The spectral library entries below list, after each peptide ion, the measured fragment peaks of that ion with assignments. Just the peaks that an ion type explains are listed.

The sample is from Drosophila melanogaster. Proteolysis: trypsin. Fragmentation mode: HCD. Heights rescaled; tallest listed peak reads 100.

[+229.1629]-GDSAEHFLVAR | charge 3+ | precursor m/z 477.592
<peaks>
110.07	100 (Imm-H)
112.09	3 (Imm-R-NH3)
120.08	27 (Imm-F)
158.09	8 (y1-NH3+)
175.12	22 (y1+)
229.13	10 (y2-NH3+)
230.17	39 (intact tag)
246.16	5 (y2+)
287.19	2 (b1+)
328.20	4 (y3-NH3+)
345.23	7 (y3+)
360.23	2 (internal FLV)
371.72	3 (y6++)
402.22	14 (b2+)
413.70	10 (b6++)
458.31	21 (y4+)
461.26	5 (a3+)
471.24	2 (b3-H2O+)
489.25	18 (b3+)
532.29	13 (a4+)
560.29	21 (b4+)
605.38	27 (y5+)
661.34	19 (a5+)
689.33	33 (b5+)
742.44	6 (y6+)
</peaks>
Probability correct: 99%

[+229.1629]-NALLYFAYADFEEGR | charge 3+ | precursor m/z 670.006
<peaks>
120.08	81 (Imm-F)
136.08	100 (Imm-Y)
158.09	11 (y1-NH3+)
175.12	10 (y1+)
207.11	7 (internal AY-CO)
232.14	12 (y2+)
235.11	17 (internal AY)
277.12	10 (internal FE)
344.21	17 (b1+)
361.18	8 (y3+)
387.26	16 (a2+)
415.25	31 (b2+)
500.34	14 (a3+)
528.33	60 (b3+)
637.29	20 (y5+)
641.42	43 (b4+)
804.48	15 (b5+)
</peaks>
Probability correct: 99%

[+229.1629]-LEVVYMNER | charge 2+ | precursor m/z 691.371
<peaks>
112.09	19 (Imm-R-NH3)
136.08	50 (Imm-Y)
158.09	14 (y1-NH3+)
175.12	73 (y1+)
230.17	100 (intact tag)
304.16	10 (y2+)
315.26	14 (a1+)
328.19	14 (internal EVV)
343.25	25 (b1+)
401.18	17 (y3-NH3+)
472.30	60 (b2+)
543.37	19 (a3+)
549.24	11 (y4+)
571.36	45 (b3+)
670.43	36 (b4+)
833.50	21 (b5+)
</peaks>
Probability correct: 99%

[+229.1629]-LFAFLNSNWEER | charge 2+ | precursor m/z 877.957
<peaks>
112.09	7 (Imm-R-NH3)
120.08	25 (Imm-F)
157.11	3 (y1-H2O+)
158.09	8 (y1-NH3+)
159.09	23 (Imm-W)
175.12	44 (y1+)
230.17	100 (intact tag)
287.14	5 (y2-NH3+)
304.16	20 (y2+)
315.26	26 (a1+)
316.13	3 (internal NSN)
343.25	34 (b1+)
433.20	3 (y3+)
462.33	9 (a2+)
490.32	21 (b2+)
533.37	3 (a3+)
561.36	21 (b3+)
680.43	5 (a4+)
708.43	18 (b4+)
820.36	3 (y6+)
821.51	8 (b5+)
917.38	3 (y7-NH3+)
934.41	7 (y7+)
935.56	3 (b6+)
1194.56	5 (y9+)
1265.59	5 (y10+)
1412.66	5 (y11+)
</peaks>
Probability correct: 99%

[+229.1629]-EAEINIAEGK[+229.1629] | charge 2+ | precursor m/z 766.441
<peaks>
173.09	2 (internal AE-CO)
200.14	5 (internal IN-CO)
201.09	7 (internal AE)
228.13	8 (internal IN)
230.17	89 (intact tag)
299.17	2 (internal NIA)
314.17	3 (internal AEI)
331.22	26 (a1+)
339.17	2 (internal EIN-H2O)
357.18	3 (internal EIN)
359.21	48 (b1+)
376.28	16 (y1+)
402.26	13 (a2+)
428.22	3 (internal AEIN)
430.25	34 (b2+)
433.30	57 (y2+)
531.30	31 (a3+)
544.33	5 (y3-H2O+)
559.29	100 (b3+)
562.34	30 (y3+)
615.37	2 (y4-H2O+)
633.38	54 (y4+)
644.38	10 (a4+)
672.38	41 (b4+)
746.46	21 (y5+)
757.44	9 (p-H2O++)
757.93	9 (p-NH3++)
758.43	12 (a5+)
768.41	3 (b5-H2O+)
786.42	96 (b5+)
842.49	2 (y6-H2O+)
843.48	5 (y6-NH3+)
860.51	35 (y6+)
881.50	2 (b6-H2O+)
899.51	37 (b6+)
942.55	2 (a7+)
952.53	2 (b7-H2O+)
970.54	23 (b7+)
973.59	23 (y7+)
1071.59	3 (a8+)
1099.59	20 (b8+)
1102.63	11 (y8+)
1139.58	2 (b9-NH3+)
1156.61	5 (b9+)
1173.67	16 (y9+)
</peaks>
Probability correct: 99%